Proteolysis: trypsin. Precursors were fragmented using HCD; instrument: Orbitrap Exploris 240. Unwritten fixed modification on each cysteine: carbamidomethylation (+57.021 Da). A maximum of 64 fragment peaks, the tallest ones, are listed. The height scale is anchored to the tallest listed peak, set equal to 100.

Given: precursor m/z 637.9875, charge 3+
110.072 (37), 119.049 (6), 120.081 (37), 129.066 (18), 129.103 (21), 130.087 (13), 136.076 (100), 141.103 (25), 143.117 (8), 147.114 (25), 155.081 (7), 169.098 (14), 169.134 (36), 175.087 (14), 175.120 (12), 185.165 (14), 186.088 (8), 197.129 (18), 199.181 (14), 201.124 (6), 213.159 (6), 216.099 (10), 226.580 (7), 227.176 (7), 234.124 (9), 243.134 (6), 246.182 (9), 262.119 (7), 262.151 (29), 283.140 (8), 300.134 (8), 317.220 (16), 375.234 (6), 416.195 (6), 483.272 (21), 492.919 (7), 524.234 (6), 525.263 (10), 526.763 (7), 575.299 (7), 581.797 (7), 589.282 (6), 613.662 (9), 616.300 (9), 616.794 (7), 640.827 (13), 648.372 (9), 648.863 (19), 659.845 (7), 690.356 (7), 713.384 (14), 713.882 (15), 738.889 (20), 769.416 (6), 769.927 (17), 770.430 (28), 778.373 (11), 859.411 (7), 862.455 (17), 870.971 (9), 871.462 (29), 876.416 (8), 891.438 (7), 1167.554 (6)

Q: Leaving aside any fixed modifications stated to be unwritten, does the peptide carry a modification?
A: No, none.

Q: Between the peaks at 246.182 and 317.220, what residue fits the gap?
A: A difference of 71.038 is observed; it matches alanine (A), residue mass 71.037.

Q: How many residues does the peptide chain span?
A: It has 17 residues.

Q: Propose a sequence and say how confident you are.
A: NGYTPVLDCHTSHIAVK
Probability correct: 99%
Also possible: nothing close

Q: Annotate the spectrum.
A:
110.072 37 imm H
119.049 6 none
120.081 37 none
129.066 18 none
129.103 21 y1-H2O+
130.087 13 y1-NH3+
136.076 100 imm Y
141.103 25 none
143.117 8 none
147.114 25 y1+
155.081 7 none
169.098 14 none
169.134 36 none
175.087 14 none
175.120 12 none
185.165 14 none
186.088 8 none
197.129 18 none
199.181 14 none
201.124 6 none
213.159 6 none
216.099 10 none
226.580 7 none
227.176 7 none
234.124 9 none
243.134 6 none
246.182 9 y2+
262.119 7 none
262.151 29 none
283.140 8 none
300.134 8 none
317.220 16 y3+
375.234 6 none
416.195 6 none
483.272 21 none
492.919 7 none
524.234 6 none
525.263 10 none
526.763 7 none
575.299 7 none
581.797 7 none
589.282 6 none
613.662 9 none
616.300 9 none
616.794 7 none
640.827 13 y11++
648.372 9 none
648.863 19 none
659.845 7 none
690.356 7 y12++
713.384 14 none
713.882 15 none
738.889 20 y13++
769.416 6 none
769.927 17 none
770.430 28 none
778.373 11 none
859.411 7 none
862.455 17 none
870.971 9 none
871.462 29 none
876.416 8 none
891.438 7 none
1167.554 6 y10+

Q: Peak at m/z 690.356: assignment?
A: The ion y12++ gives the peak at m/z 690.356; it corresponds to the last 12 residues (VLDCHTSHIAVK), charge 2+.

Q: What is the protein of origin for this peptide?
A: Auxin response factor (AXX17_At1g36360, A0A178WK87), residues 627 to 643 (other genes whose proteins hold it: 4).

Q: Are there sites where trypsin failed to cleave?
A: Zero missed sites.